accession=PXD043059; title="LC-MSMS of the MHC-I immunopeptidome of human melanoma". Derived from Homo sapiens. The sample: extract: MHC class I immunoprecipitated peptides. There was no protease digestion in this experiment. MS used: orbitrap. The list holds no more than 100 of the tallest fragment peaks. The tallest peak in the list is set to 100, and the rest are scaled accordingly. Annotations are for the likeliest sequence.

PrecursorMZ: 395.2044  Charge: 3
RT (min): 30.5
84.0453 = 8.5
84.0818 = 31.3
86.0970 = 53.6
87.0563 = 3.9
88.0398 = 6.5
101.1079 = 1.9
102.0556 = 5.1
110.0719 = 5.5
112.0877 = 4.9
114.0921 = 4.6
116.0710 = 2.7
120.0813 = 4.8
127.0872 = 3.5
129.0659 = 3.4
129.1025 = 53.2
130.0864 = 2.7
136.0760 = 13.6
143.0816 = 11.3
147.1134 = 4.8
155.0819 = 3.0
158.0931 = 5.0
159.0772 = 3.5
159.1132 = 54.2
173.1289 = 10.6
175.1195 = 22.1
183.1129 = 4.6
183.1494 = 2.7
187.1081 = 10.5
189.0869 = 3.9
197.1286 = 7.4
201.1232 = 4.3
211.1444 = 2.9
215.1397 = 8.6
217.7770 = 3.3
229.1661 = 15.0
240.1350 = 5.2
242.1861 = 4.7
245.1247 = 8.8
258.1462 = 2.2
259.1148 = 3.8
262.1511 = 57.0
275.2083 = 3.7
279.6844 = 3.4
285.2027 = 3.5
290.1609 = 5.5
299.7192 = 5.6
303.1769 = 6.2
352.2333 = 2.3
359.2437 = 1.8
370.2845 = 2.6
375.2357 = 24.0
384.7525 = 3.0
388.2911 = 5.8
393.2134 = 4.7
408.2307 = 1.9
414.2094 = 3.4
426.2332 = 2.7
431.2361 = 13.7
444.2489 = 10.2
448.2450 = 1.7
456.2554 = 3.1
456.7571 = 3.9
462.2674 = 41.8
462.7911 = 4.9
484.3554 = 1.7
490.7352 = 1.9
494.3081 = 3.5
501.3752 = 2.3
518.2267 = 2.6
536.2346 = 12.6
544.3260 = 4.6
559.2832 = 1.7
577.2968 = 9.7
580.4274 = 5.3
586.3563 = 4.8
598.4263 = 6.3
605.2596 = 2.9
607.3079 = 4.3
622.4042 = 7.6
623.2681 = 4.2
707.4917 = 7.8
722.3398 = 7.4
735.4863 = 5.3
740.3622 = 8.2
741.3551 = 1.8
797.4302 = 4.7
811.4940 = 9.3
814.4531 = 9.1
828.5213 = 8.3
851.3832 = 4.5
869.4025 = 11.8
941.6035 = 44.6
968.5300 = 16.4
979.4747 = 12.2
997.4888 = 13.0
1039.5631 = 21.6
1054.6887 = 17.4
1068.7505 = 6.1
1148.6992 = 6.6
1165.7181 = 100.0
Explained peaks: y1 = 175.1195; y2 = 262.1511; y3 = 375.2357; y4 = 462.2674; y5 = 577.2968; y6 = 740.3622; y7 = 869.4025; y8 = 997.4888; b2 = 187.1081; b4 = 444.2489; b5 = 607.3079; b6 = 722.3398; y1-NH3 = 158.0931; y2-NH3 = 245.1247; y5-H2O = 559.2832; y7-H2O = 851.3832; y8-H2O = 979.4747; y8-NH3^2 = 490.7352; b4-H2O = 426.2332; a2 = 159.1132; int KEYD = 536.2346; imm(E-H2O) = 84.0453; imm(K-NH3) = 84.0818; imm(L/I) = 86.0970; imm(D) = 88.0398; imm(K) = 101.1079; imm(E) = 102.0556; imm(R-NH3) = 112.0877; imm(Y) = 136.0760
Possible identities: {"SVKEYDSISR": "99%"}
Mods: none
Theoretical neutral mass: 1182.5881 Da
Precursor mass error: +2.8 ppm
Share of listed intensity explained: 44%
Bonds covered: 8 of 9
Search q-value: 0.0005
Precursor neutral mass: 1182.591 Da
Likely also present: DTKKLPIIKK, charge 3, m/z 395.26; its peaks: y1 = 147.1134; y2 = 275.2083; y3 = 388.2911; y4 = 501.3752; b5 = 586.3563; y5 = 598.4263; y9 = 1068.7505